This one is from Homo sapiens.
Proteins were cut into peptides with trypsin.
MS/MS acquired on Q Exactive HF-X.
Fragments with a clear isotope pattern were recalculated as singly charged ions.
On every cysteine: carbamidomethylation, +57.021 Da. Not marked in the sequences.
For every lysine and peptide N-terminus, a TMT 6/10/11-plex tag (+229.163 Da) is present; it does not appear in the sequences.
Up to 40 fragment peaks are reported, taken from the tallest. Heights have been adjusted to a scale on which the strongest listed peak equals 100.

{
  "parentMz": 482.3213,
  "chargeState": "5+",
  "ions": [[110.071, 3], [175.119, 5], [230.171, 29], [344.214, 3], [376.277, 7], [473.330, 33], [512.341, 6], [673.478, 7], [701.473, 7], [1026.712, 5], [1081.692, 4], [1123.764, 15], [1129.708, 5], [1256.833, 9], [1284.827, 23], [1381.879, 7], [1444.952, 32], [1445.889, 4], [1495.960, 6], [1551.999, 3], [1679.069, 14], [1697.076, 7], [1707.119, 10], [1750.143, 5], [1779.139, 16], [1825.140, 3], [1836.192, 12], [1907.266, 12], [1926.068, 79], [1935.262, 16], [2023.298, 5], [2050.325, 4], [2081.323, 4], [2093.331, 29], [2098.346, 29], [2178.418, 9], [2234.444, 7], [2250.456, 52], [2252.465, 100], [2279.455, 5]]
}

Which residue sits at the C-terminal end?
K (lysine).

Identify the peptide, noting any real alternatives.
#1 NKPKEPPKVPK, probability 99%

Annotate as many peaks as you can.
[(230.171, "tag ion"), (344.214, "b1"), (376.277, "y1"), (473.330, "y2"), (673.478, "a2"), (701.473, "b2"), (1026.712, "y5"), (1123.764, "y6"), (1256.833, "a5"), (1284.827, "b5"), (1381.879, "b6"), (1707.119, "y9"), (1836.192, "b8"), (1907.266, "a9"), (1935.262, "b9")]

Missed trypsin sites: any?
Yes, 2; the enzyme did not cut after K4 and K8.

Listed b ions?
b1, b2, b5, b6, b8 and b9.

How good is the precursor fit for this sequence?
Calculation gives m/z 482.3213, hence an error of 0.0 ppm.